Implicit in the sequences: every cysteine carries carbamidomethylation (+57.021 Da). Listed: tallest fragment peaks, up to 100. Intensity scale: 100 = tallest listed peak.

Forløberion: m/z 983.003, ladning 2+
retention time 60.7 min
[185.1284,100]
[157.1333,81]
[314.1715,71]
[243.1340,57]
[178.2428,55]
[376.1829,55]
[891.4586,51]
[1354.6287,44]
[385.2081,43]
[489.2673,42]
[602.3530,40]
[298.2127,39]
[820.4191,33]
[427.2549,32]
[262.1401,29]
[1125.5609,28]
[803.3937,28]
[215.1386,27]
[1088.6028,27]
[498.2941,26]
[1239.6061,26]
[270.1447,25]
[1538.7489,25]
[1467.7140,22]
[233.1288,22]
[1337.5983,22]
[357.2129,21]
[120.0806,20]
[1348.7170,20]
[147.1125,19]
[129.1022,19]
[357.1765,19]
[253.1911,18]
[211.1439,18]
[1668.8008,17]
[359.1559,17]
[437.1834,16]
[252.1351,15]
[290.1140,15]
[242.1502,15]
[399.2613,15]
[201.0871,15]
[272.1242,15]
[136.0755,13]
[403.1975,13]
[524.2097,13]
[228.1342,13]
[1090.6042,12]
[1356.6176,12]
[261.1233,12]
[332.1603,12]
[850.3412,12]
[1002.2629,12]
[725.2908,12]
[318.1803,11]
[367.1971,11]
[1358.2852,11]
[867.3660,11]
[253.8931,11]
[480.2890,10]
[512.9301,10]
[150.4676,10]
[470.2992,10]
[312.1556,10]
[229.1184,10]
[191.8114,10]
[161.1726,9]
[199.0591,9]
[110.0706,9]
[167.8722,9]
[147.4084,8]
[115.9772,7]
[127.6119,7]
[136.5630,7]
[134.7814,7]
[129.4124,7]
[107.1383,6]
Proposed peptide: AIIEALDNSFAW(+31.99)LLNDK
Confidence in the match: 0.90
Next best: none
Elemental formula: C89H137N21O29 | Calculated monoisotopic mass: 1963.9891 Da | Matched intensity: 63% | Backbone bonds with an ion: 14 of 16 | Neutral mass: 1963.991 Da | Residues the ladder does not order: A1-I2, S9-F10
Fragment matches: 147.1125 = y1, 262.1401 = y2, 376.1829 = y3, 489.2673 = y4, 602.3530 = y5, 820.4191 = y6, 891.4586 = y7, 1125.5609 = y9, 1239.6061 = y10, 1354.6287 = y11, 1467.7140 = y12, 1538.7489 = y13, 185.1284 = b2, 298.2127 = b3, 427.2549 = b4, 498.2941 = b5, 129.1022 = y1-H2O, 359.1559 = y3-NH3, 803.3937 = y6-NH3, 1337.5983 = y11-NH3, 157.1333 = a2, 399.2613 = a4, 470.2992 = a5, 201.0871 = internal EA, 215.1386 = internal IE-CO, 228.1342 = internal LN, 229.1184 = internal LD, 243.1340 = internal IE, 290.1140 = internal AW(+31.99), 314.1715 = internal IEA, 332.1603 = internal W(+31.99)L, 403.1975 = internal AW(+31.99)L, 437.1834 = internal FAW(+31.99), 120.0806 = immonium F

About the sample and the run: The sample derives from Prevotella intermedia ATCC 25611 = DSM 20706. Recorded for this sample: strain: ATCC 25611; medium: brain-heart infusion and tryptic soy broth with hemin, vitamin K and cysteine; time: 24 h growth. Digest: trypsin. The data come from Orbitrap Fusion Lumos.